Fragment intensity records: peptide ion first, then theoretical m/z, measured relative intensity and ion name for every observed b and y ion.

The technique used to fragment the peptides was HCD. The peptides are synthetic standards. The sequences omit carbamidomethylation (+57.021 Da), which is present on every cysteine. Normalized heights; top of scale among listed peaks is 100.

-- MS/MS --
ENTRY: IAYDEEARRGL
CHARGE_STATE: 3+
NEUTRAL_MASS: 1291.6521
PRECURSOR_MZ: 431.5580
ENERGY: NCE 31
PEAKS
132.102	2% [y1]
185.128	5% [b2]
286.685	9% [y5++]
345.224	2% [y3]
351.206	8% [y6++]
415.728	38% [y7++]
473.241	38% [y8++]
554.773	94% [y9++]
572.363	1% [y5]
590.291	100% [y10++]

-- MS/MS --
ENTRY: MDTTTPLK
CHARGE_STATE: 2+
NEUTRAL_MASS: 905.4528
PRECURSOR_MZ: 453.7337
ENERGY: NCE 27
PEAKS
147.113	8% [y1]
247.075	35% [b2]
260.197	2% [y2]
348.122	4% [b3]
357.250	36% [y3]
458.297	13% [y4]
559.345	16% [y5]
660.393	74% [y6]
775.420	100% [y7]

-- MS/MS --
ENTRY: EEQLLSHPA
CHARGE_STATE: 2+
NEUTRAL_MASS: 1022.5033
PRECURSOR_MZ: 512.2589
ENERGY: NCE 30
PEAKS
187.108	52% [y2]
259.092	14% [b2]
262.645	5% [y5++]
324.167	25% [y3]
383.216	3% [y7++]
387.151	27% [b3]
411.199	81% [y4]
447.738	2% [y8++]
500.235	6% [b4]
524.283	100% [y5]
637.367	56% [y6]
765.425	20% [y7]

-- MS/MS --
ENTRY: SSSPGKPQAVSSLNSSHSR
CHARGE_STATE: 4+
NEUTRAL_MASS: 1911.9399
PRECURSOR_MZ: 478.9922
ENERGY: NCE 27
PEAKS
175.071	19% [b2]
175.119	2% [y1]
262.103	2% [b3]
262.151	3% [y2]
287.141	2% [y5++]
344.162	6% [y6++]
399.210	5% [y3]
400.704	5% [y7++]
444.220	5% [y8++]
457.232	5% [y13+++]
470.248	12% [b10++]
486.242	7% [y4]
487.736	23% [y9++]
518.938	15% [y15+++]
537.270	5% [y10++]
551.289	100% [y16+++]
572.789	4% [y11++]
573.274	14% [y5]
580.299	43% [y17+++]
685.345	29% [y13++]
687.317	22% [y6]
777.903	4% [y15++]
800.401	3% [y7]
826.429	3% [y16++]
887.433	2% [y8]
974.465	9% [y9]
1144.571	4% [y11]